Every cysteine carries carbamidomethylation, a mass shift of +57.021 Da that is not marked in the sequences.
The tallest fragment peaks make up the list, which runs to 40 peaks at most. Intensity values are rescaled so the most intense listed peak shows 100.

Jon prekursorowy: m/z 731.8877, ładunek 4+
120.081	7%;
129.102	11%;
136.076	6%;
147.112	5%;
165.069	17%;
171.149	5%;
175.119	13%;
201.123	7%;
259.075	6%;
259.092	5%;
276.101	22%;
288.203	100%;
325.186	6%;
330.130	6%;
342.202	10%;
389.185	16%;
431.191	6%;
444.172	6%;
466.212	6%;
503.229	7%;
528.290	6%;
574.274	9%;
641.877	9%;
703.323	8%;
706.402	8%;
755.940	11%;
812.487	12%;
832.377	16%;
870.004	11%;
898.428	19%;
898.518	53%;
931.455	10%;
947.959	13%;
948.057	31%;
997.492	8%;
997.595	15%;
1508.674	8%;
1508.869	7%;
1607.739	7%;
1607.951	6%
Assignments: 175.119 y1+, 259.075 b2-NH3+, 276.101 b2+, 288.203 y2+, 325.186 b3-CH4SO+, 330.130 int. AEE, 342.202 int. LVE, 389.185 b3+, 444.172 int. NAEE, 503.229 b4+, 528.290 y10++
First choice: M[+15.9949]QINAEEVVVGDLVEVKGGDRVPADLR [90%]
PTMs: oxidation on M1
Molecular formula: C124H210N36O43S
Backbone bonds with an ion: 6 of 26
Protein's organism: Homo sapiens
Precursor neutral mass: 2923.522 Da
Residues whose order the peaks leave open: M1-Q2, A5-K17, G18-D25

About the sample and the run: Source species: Homo sapiens. Sample details: clinical group: histologically normal; time: adult; material: frontal cortex; extract: basic reversed-phase peptide fractionation; method: basic reversed-phase fractionation, LTQ Orbitrap Elite; fraction: 22. The protease used was trypsin. Peptide fragmentation: HCD.